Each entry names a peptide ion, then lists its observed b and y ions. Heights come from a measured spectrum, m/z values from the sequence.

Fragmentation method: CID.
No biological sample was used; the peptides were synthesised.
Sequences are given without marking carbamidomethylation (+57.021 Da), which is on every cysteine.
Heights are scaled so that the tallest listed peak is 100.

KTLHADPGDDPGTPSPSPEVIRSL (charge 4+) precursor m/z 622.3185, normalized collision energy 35
219.134[1] "y(2)"
222.790[1] "b(6) 3+"
230.150[1] "b(2)"
255.141[1] "b(7) 3+"
274.149[1] "b(8) 3+"
276.169[1] "b(5) 2+"
294.197[2] "y(5) 2+"
333.682[5] "b(6) 2+"
343.234[1] "b(3)"
375.235[7] "y(3)"
382.208[1] "b(7) 2+"
383.184[1] "b(11) 3+"
402.191[1] "b(12) 3+"
407.245[100] "y(7) 2+"
435.874[3] "b(13) 3+"
468.225[6] "b(14) 3+"
468.233[6] "b(9) 2+"
480.293[1] "b(4)"
488.319[15] "y(4)"
497.235[12] "b(15) 3+"
499.287[23] "y(9) 2+"
525.746[21] "b(10) 2+"
529.586[5] "b(16) 3+"
542.803[3] "y(10) 2+"
551.330[2] "b(5)"
558.597[21] "b(17) 3+"
574.273[3] "b(11) 2+"
587.388[14] "y(5)"
591.330[35] "y(11) 2+"
602.783[9] "b(12) 2+"
633.962[4] "b(19) 3+"
641.854[2] "y(12) 2+"
653.307[54] "b(13) 2+"
666.357[13] "b(6)"
670.364[1] "y(13) 2+"
701.833[1] "b(14) 2+"
704.680[7] "b(21) 3+"
715.347[1] "y(21) 3+"
716.430[7] "y(6)"
718.891[5] "y(14) 2+"
745.350[44] "b(15) 2+"
753.041[1] "y(22) 3+"
756.713[18] "b(22) 3+"
763.410[1] "b(7)"
776.404[5] "y(15) 2+"
785.724[10] "b(23) 3+"
786.724[23] "y(23) 3+"
793.876[3] "b(16) 2+"
813.483[22] "y(7)"
820.431[1] "b(8)"
837.392[88] "b(17) 2+"
862.429[1] "y(17) 2+"
885.918[1] "b(18) 2+"
900.515[2] "y(8)"
910.955[2] "y(18) 2+"
935.458[1] "b(9)"
950.440[8] "b(19) 2+"
968.468[1] "y(19) 2+"
997.568[7] "y(9)"
999.974[3] "b(20) 2+"
1050.485[6] "b(10)"
1072.516[1] "y(21) 2+"
1084.600[1] "y(10)"
1181.652[1] "y(11)"
1305.607[1] "b(13)"

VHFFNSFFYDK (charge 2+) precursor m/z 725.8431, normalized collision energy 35
237.135[24] "b(2)"
262.140[2] "y(2)"
323.161[1] "b(5) 2+"
384.203[18] "b(3)"
425.203[5] "y(3)"
513.745[1] "b(8) 2+"
531.271[3] "b(4)"
534.245[1] "y(8) 2+"
572.271[5] "y(4)"
595.277[1] "b(9) 2+"
607.779[1] "y(9) 2+"
645.314[4] "b(5)"
652.790[1] "b(10) 2+"
676.309[49] "y(10) 2+"
719.340[2] "y(5)"
732.346[1] "b(6)"
806.372[6] "y(6)"
879.415[3] "b(7)"
920.415[12] "y(7)"
1026.483[6] "b(8)"
1067.483[35] "y(8)"
1189.547[4] "b(9)"
1214.552[100] "y(9)"
1304.573[5] "b(10)"

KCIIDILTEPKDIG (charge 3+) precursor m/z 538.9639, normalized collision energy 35
189.123[1] "y(2)"
258.154[1] "b(4) 2+"
265.153[2] "y(5) 2+"
289.133[1] "b(2)"
304.150[1] "y(3)"
329.674[1] "y(6) 2+"
372.210[2] "b(6) 2+"
380.198[8] "y(7) 2+"
402.217[1] "b(3)"
428.752[11] "b(7) 2+"
432.245[1] "y(4)"
436.740[3] "y(8) 2+"
479.276[7] "b(8) 2+"
493.282[1] "y(9) 2+"
515.301[2] "b(4)"
529.298[35] "y(5)"
543.797[1] "b(9) 2+"
607.337[1] "y(11) 2+"
630.328[7] "b(5)"
656.371[1] "b(11) 2+"
658.341[6] "y(6)"
713.884[63] "b(12) 2+"
743.412[14] "b(6)"
759.388[16] "y(7)"
770.426[100] "b(13) 2+"
856.496[7] "b(7)"
872.472[1] "y(8)"
957.544[1] "b(8)"
1086.586[1] "b(9)"
1183.639[1] "b(10)"
1213.667[1] "y(11)"
1326.751[1] "y(12)"

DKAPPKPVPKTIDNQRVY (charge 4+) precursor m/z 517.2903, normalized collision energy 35
158.087[1] "b(3) 2+"
182.081[2] "y(1)"
213.127[1] "b(6) 3+"
219.129[1] "y(3) 2+"
244.129[5] "b(2)"
245.478[1] "b(7) 3+"
255.140[1] "b(5) 2+"
278.501[1] "b(8) 3+"
281.150[1] "y(2)"
283.158[1] "y(4) 2+"
315.166[5] "b(3)"
319.187[4] "b(6) 2+"
340.180[1] "y(5) 2+"
353.550[1] "b(10) 3+"
367.713[1] "b(7) 2+"
379.540[1] "y(9) 3+"
387.233[1] "b(11) 3+"
397.693[1] "y(6) 2+"
411.891[1] "y(10) 3+"
412.219[5] "b(4)"
417.248[4] "b(8) 2+"
424.927[1] "b(12) 3+"
437.251[2] "y(3)"
454.235[2] "y(7) 2+"
465.774[1] "b(9) 2+"
501.284[2] "b(14) 3+"
504.759[3] "y(8) 2+"
509.272[10] "b(5)"
529.821[1] "b(10) 2+"
543.970[1] "b(15) 3+"
552.314[1] "y(14) 3+"
565.309[2] "y(4)"
568.807[1] "y(9) 2+"
580.345[1] "b(11) 2+"
596.004[2] "b(16) 3+"
608.344[22] "y(16) 3+"
617.333[43] "y(10) 2+"
629.027[3] "b(17) 3+"
637.367[12] "b(6)"
651.042[1] "y(17) 3+"
666.867[5] "y(11) 2+"
679.352[10] "y(5)"
694.401[1] "b(13) 2+"
715.394[100] "y(12) 2+"
734.420[1] "b(7)"
751.422[3] "b(14) 2+"
779.441[1] "y(13) 2+"
794.379[4] "y(6)"
815.452[1] "b(15) 2+"
827.967[6] "y(14) 2+"
833.488[1] "b(8)"
876.494[1] "y(15) 2+"
907.463[1] "y(7)"
912.012[1] "y(16) 2+"
930.541[1] "b(9)"
1008.511[2] "y(8)"
1058.636[1] "b(10)"
1136.606[1] "y(9)"
1233.659[1] "y(10)"
1429.780[1] "y(12)"